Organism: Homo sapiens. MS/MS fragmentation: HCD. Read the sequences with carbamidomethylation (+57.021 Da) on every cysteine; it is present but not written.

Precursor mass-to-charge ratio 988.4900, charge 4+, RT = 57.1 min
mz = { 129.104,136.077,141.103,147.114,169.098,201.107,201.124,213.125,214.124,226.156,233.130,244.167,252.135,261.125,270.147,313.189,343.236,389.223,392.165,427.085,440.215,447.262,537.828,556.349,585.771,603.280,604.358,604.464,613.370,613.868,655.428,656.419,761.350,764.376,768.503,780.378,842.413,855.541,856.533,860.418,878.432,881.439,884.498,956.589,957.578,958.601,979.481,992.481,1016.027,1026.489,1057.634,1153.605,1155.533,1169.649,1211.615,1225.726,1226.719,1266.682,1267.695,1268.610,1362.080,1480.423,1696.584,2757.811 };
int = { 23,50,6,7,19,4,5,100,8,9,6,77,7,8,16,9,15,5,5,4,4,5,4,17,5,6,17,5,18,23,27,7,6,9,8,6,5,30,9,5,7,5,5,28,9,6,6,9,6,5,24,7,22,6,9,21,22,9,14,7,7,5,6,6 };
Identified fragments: 129.104 y1-H2O; 136.077 imm(Y); 141.103 int(PA-CO); 147.114 y1; 169.098 int(PA); 201.124 int(SL); 213.125 a2; 226.156 y2-H2O; 233.130 int(PY-CO); 244.167 y2; 252.135 int(PAT-H2O); 261.125 int(PY); 270.147 int(PAT); 313.189 int(VNV); 343.236 y3; 389.223 int(YKP); 392.165 int(YPM); 556.349 y5; 604.358 y12-H2O 2+; 613.370 y12 2+; 613.868 y12 2+ isotope; 655.428 y6; 768.503 y7; 855.541 y8; 956.589 y9; 1057.634 y10; 1225.726 y12; 1226.719 y12 isotope
ID: (ac)-TPTEEQWPSMTKLPDYKPYPMYPATTSLVNVVPK [90%]
Error: -5.4 ppm; Explained intensity: 71%; Bonds covered: 10 of 33; Source protein: Cyclin-dependent kinase 5 (CDK5, Q00535); Species: Homo sapiens; Residues the ladder does not order: T1-Y22, P23-A24, N30-V31